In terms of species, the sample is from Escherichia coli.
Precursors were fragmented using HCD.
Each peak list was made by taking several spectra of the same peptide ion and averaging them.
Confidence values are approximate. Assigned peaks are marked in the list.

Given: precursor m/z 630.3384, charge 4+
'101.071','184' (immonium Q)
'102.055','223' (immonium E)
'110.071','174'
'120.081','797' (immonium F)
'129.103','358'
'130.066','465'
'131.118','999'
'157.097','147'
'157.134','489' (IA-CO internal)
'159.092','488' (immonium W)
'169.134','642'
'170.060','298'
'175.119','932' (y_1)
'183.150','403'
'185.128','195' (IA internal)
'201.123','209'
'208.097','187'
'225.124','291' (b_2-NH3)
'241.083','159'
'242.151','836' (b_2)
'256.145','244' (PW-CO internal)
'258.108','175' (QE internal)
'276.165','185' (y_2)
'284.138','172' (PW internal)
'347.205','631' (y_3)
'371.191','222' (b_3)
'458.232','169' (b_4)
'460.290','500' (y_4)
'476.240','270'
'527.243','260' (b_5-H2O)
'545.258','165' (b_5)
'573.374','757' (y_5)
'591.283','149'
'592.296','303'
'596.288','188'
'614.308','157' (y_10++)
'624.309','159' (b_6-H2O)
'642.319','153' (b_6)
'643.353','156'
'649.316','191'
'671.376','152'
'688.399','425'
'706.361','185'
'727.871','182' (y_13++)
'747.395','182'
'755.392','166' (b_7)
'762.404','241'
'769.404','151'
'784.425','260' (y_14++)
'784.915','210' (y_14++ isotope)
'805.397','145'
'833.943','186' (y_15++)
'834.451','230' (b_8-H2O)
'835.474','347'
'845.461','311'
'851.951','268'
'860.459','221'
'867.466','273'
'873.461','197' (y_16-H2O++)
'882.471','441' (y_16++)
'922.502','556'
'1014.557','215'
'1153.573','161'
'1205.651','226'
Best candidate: LQESSPLPVLGAVPWSFDLIATR plus a sodium ion in place of a proton (+21.982 Da), site not determined, probability 0.99
Protein match: Phosphate acetyltransferase (pta, P0A9M8); Location: 209-231; Protein's organism: Escherichia coli